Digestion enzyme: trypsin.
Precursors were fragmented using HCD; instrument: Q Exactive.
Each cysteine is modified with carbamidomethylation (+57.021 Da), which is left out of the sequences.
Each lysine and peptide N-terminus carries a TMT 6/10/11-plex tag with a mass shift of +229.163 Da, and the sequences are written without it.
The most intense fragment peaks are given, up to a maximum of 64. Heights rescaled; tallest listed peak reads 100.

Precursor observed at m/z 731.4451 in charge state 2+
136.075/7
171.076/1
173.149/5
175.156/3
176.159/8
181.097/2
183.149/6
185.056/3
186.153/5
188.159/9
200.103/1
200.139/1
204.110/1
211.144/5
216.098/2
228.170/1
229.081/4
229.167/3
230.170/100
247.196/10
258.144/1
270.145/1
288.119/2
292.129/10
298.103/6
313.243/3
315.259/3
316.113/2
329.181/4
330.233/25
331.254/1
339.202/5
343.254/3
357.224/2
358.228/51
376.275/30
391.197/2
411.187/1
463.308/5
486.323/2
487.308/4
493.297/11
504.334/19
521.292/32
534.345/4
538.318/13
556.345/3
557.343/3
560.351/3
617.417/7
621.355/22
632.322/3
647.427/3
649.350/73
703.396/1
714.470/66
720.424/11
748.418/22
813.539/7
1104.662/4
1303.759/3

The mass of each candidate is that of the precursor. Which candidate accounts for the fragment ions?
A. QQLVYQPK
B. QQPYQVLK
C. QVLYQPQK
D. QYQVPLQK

D (QYQVPLQK).

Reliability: confident
Identified fragments: imm Y (136.075); internal PL-CO (183.149); internal PL (211.144); intact tag (230.170); internal YQ (292.129); a1 (330.233); internal PLQ (339.202); b1 (358.228); y1 (376.275); internal YQV (391.197); y2-H2O (486.323); y2-NH3 (487.308); a2 (493.297); y2 (504.334); b2 (521.292); y3 (617.417); a3 (621.355); b3-NH3 (632.322); b3 (649.350); y4 (714.470); a4 (720.424); b4 (748.418); y5 (813.539); y7 (1104.662)